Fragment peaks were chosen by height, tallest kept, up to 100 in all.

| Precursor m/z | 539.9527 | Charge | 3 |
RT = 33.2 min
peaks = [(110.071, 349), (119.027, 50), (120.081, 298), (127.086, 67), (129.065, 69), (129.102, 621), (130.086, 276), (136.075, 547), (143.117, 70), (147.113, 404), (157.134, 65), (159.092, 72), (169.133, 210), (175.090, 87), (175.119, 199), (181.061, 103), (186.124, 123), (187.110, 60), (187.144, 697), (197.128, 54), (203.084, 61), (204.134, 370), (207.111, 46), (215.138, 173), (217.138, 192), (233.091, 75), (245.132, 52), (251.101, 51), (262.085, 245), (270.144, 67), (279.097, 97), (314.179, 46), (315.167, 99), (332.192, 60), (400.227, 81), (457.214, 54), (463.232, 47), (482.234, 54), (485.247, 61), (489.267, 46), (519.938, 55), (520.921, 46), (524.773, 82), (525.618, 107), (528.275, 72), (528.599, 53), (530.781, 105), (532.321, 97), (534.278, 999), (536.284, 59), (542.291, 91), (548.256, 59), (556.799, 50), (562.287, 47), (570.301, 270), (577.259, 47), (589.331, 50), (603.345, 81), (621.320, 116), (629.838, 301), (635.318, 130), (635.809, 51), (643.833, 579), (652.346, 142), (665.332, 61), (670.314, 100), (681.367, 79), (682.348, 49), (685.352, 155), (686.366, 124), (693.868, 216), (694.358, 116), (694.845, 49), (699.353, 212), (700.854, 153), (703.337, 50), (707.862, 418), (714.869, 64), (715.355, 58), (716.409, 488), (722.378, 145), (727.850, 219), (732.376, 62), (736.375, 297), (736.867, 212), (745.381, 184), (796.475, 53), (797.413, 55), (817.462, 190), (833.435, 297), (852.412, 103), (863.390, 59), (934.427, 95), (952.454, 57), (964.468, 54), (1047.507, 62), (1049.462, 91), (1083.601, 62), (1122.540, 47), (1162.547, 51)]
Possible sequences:
- (+43.01)-GREALGGRELGFQGK - low, 40%
Assigned peaks:
147.113	y1
204.134	y2
332.192	y3
536.284	y5
524.773	y10++
681.367	y13++
457.214	b4
570.301	b5
485.247	b9++
643.833	b12++
707.862	b13++
736.375	b14++
129.102	y1-H2O
130.086	y1-NH3
186.124	y2-H2O
187.110	y2-NH3
314.179	y3-H2O
315.167	y3-NH3
952.454	b9-NH3
635.318	b12-NH3++
699.353	b13-NH3++
727.850	b14-NH3++
534.278	p-NH3+++
120.081	Imm-F

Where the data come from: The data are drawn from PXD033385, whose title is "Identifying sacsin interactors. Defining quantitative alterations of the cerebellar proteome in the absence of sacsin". Organisms in this study: Homo sapiens and Mus musculus. Experimental condition: strain: C57BL/6; material: cerebellum; genotype: wild type; extract: whole tissue lysate (8 M urea); method: Orbitrap Exploris 480. Digestion protease: trypsin. Fragmentation: HCD.